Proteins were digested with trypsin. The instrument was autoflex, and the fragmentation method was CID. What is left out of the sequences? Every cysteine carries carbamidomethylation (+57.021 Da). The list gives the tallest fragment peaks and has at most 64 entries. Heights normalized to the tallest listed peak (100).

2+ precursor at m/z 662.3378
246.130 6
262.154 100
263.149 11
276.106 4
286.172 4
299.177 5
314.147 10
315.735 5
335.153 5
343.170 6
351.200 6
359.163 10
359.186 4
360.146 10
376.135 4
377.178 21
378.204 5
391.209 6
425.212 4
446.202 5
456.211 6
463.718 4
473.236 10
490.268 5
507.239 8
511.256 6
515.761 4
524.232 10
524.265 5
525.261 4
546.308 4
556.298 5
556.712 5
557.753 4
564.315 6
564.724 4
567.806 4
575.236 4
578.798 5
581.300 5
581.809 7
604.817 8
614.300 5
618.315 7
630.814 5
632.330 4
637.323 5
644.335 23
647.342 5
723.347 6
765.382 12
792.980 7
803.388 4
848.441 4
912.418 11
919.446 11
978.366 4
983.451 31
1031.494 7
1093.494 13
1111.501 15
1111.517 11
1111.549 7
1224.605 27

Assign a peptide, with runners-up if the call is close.
#1 VLQAM(ox)QLM(ox)TEK - 0.99

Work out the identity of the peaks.
524.232 [y4], 637.323 [y5 +L], 765.382 [y6 +Q], 912.418 [y7 +M(ox)], 983.451 [y8 +A], 1111.517 [y9 +Q], 1224.605 [y10 +L], 359.186 [y3-H2O], 1093.494 [y9-H2O], 1031.494 [b9-NH3]

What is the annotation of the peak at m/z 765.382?
m/z 765.382 is y6: the last 6 residues (QLMTEK), charge 1+.

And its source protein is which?
CBS domain-containing protein (OsJ_12490, B9FBP6), residues 812 to 822 (not unique: other genes encoding it, 3).